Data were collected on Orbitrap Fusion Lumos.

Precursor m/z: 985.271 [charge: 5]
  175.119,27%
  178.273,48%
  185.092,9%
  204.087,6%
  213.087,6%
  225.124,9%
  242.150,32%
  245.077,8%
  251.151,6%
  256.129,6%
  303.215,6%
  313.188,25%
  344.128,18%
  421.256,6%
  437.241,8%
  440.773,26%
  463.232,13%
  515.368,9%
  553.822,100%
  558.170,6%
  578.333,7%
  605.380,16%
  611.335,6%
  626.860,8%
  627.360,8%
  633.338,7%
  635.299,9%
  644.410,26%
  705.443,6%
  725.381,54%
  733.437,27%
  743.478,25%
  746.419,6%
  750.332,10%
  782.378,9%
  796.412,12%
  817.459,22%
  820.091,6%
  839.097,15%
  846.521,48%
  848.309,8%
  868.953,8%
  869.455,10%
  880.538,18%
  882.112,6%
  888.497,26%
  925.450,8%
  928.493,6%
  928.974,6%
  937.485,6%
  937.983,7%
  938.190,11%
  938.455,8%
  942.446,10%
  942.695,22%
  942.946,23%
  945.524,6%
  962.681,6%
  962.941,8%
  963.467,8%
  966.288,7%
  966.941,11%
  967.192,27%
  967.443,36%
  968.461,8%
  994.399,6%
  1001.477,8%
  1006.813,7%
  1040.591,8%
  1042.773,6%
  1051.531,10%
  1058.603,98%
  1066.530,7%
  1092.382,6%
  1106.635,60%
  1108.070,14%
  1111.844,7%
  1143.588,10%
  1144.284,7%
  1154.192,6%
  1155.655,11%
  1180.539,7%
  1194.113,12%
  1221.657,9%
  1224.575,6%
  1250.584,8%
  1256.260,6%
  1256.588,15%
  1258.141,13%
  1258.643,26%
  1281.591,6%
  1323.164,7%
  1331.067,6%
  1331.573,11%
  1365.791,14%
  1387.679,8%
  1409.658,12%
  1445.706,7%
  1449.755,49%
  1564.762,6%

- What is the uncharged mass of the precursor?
  By the relation M = (m/z − 1.00728) × 5, M is 4921.319 Da.

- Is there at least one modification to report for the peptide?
  Yes, it is modified: phosphorylation on S15.

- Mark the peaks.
  - y1+ +R, 175.119
- y2+ +K, 303.215
- y4+ +LV, 515.368
- y5+ +E, 644.410
- y6+ +V, 743.478
- y7+ +H, 880.538
- y7++, 440.773
- y9+ +PE, 1106.635
- y9++, 553.822
- y10+ +D, 1221.657
- y10++, 611.335
- y12+ +PM, 1449.755
- y12++, 725.381
- y15++ +SSI, 868.953
- y16++ +H, 937.485
- y18++ +NN, 1051.531
- y19++ +L, 1108.070
- y20++ +A, 1143.588
- y21++ +T, 1194.113
- y21+++, 796.412
- y22+++ +A, 820.091
- y23++ +G, 1258.141
- y23+++, 839.097
- y24+++ +E, 882.112
- y26+++ +DE, 963.467
- b2+ +IQ, 242.150
- b3+ +A, 313.188
- b7+, 733.437
- b8+ +L, 846.521
- b10+ +PD, 1058.603
- b11+ +P, 1155.655
- b11++, 578.333
- b12++ +P, 626.860
- b13+ +L, 1365.791
- y16-NH3++, 928.974
- b2-NH3+, 225.124
- b10-H2O+, 1040.591
- a7+, 705.443
- int. PD-CO, 185.092
- int. PD, 213.087
- int. ED, 245.077
- int. LH, 251.151
- int. PMD, 344.128
- int. LGLH, 421.256
- int. PPLE, 437.241
- int. HLPD, 463.232
- b12++ M+1, 627.360
- y15++ M+1, 869.455
- y16++ M+1, 937.983
- y23++ M+1, 1258.643

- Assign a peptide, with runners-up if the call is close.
  IQALGLHLPDPPLES[Phospho]EDEDEEGATALNNHSSIPMDPEHVELVKR (almost certain, 98%)

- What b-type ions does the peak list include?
  b2, b3, b7, b8, b10, b11, b12 and b13.

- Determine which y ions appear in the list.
  y1, y2, y4, y5, y6, y7, y9, y10, y12, y15, y16, y18, y19, y20, y21, y22, y23, y24 and y26.

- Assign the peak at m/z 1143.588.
  m/z 1143.588, ion y20++, the last 20 residues (ALNNHSSIPMDPEHVELVKR), charge 2+.

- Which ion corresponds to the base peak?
  At m/z 553.822: y9++, corresponding to the last 9 residues (PEHVELVKR), charge 2+.